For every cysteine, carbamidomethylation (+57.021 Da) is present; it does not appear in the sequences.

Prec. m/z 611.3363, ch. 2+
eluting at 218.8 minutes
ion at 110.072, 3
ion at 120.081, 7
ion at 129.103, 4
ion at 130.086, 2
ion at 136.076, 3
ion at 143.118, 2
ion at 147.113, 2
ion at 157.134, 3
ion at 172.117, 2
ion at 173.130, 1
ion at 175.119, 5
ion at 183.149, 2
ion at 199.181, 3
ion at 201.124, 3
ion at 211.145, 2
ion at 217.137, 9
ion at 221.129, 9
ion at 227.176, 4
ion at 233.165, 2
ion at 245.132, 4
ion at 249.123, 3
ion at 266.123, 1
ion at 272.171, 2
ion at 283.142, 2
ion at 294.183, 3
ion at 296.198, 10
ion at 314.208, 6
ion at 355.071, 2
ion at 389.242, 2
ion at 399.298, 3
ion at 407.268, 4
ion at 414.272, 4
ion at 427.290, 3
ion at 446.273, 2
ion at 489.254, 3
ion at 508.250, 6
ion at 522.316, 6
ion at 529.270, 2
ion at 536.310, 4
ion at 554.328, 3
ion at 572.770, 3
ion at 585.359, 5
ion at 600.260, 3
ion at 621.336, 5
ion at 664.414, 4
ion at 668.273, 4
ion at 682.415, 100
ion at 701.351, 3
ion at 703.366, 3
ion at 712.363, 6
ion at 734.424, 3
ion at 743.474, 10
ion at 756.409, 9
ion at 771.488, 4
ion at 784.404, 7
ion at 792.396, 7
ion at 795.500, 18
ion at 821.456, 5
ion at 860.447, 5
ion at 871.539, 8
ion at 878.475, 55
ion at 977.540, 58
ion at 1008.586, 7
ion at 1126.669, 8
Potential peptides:
1. MLVGSLLAFDR (firm, 99%)
Mods: none; Formula: C55H92N14O15S; Calculated mass: 1220.6587 Da; Mass error: -0.6 ppm; Matched intensity: 36%; Backbone bonds with an ion: 7 of 10; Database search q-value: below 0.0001; Species: Toxoplasma gondii; Order taken from the database: M1-L2, A8-D10
Labelled peaks: immonium F (120.08), y1 (175.12), a2 (217.14), b2 (245.13), int. SLL-H2O (296.20), int. SLL (314.21), y4 (508.25), y5 (621.34), y6 (734.42), y7 (821.46), y8 (878.48), y9 (977.54)

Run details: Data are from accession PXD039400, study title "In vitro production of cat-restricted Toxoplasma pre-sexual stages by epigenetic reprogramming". Species listed for the study: Homo sapiens and Toxoplasma gondii RH. The study tests whether the transcription factors AP2XII-1 and AP2XI-2 repress merozoite genes in Toxoplasma tachyzoites. Human fibroblasts were infected with an RH strain in which both factors carry auxin-inducible degrons. The cells were treated with indole-3-acetic acid for 24, 32 or 48 h or mock-treated, and whole-proteome changes were measured in three biological replicates per condition. Experimental condition: strain: RH AP2XII-1 mAID / AP2XI-2 mAID; material: infected human foreskin fibroblast cells; genotype: AP2XII-1 and AP2XI-2 conditional double knockdown (auxin-inducible degron); treatment: indole-3-acetic acid (AP2 depletion); time: 48 h; medium: DMEM with 10% fetal bovine serum. Proteins were subjected to digestion with trypsin. The measurements were made on Q Exactive HF.